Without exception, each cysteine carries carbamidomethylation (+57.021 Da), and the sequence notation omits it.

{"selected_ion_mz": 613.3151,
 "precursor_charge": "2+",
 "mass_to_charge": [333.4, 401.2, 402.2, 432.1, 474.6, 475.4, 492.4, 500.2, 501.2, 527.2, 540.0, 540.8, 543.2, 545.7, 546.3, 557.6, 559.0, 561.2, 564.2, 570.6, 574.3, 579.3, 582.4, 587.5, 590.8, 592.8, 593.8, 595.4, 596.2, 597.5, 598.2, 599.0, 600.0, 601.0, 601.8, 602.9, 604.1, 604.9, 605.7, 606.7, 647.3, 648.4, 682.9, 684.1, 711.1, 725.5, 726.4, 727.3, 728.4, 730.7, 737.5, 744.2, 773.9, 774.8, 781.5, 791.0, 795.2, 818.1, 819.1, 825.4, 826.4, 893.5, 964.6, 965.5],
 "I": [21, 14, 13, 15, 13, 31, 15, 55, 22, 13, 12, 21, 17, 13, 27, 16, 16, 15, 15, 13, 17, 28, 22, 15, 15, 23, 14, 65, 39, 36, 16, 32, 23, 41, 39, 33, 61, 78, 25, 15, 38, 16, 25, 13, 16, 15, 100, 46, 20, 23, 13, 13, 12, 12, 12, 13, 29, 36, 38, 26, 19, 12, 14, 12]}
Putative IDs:
#1 DGDLVFFVASR (99%)
Elemental formula: C56H84N14O17; Calculated mass: 1224.6139 Da; Backbone bonds with an ion: 6 of 10; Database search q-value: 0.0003; Taxon: Ceratopteris richardii; Neutral mass: 1224.616 Da; Residues whose order the peaks leave open: D1-L4, S10-R11
Interpreted peaks: 432.1 y4; 579.3 y5 +F; 726.4 y6 +F; 825.4 y7 +V; 401.2 b4; 500.2 b5 +V; 647.3 b6 +F; 893.5 b8 +FV; 964.6 b9 +A; 604.1 p-H2O++; 501.2 b5 iso1; 648.4 b6 iso1; 727.3 y6 iso1

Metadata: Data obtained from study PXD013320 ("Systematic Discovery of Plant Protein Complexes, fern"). The sample was prepared from Ceratopteris richardii. Recorded for this sample: run type: fraction series; material: frond extract; extract: native extract, size exclusion chromatography. The digestion used trypsin. The mass spectrometer was Orbitrap Fusion. Fragments were measured at unit resolution, so match them within 0.5 m/z.